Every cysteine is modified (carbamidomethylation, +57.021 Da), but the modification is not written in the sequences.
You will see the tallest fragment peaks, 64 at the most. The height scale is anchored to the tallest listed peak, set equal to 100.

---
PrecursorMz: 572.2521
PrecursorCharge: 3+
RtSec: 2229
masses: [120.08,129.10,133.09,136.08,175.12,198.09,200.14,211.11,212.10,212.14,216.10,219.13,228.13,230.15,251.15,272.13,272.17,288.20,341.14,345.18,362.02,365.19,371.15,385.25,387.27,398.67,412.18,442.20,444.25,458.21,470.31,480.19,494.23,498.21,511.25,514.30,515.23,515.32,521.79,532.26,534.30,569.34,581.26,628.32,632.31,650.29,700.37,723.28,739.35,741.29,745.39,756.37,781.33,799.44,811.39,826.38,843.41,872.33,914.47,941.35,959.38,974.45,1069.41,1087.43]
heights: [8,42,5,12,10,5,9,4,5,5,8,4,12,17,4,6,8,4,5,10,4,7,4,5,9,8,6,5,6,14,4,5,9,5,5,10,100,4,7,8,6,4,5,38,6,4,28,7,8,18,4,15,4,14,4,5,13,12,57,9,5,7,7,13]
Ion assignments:
515.23,y4
628.32,y5
741.29,b6
756.37,y6
458.21,y3
843.41,y7
1087.43,b9
228.13,b2
872.33,b7
175.12,y1
941.35,b8-H2O
200.14,a2
494.23,b4
216.10,SQ internal
739.35,y6-NH3
1069.41,b9-H2O
723.28,b6-H2O
974.45,y8
365.19,b3
272.13,y2
581.26,b5
480.19,b8++
826.38,y7-NH3
959.38,b8
198.09,SQ-H2O internal
498.21,y4-NH3
371.15,b6++
251.15,IH internal
211.11,b2-NH3
Hits:
- NIHESCMSQIGWN[Ammonia-loss]R: fair
Observed mass: 1713.734 Da

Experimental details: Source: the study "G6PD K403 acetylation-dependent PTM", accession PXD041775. The sample was sourced from Homo sapiens. Anti-Flag immunoprecipitation of G6PD, SDS-PAGE band excision, DTT/iodoacetamide, in-gel trypsin digestion, C18 desalting; nano reversed-phase LC (Reprosil, 60 min gradient), Q Exactive Plus positive mode, top-10 HCD. The sample: strain: HEK293T; material: immunoprecipitated Flag-tagged G6PD (gel band); extract: anti-Flag immunoprecipitation, in-gel tryptic digest. The digest was prepared with trypsin. MS/MS fragmentation: HCD.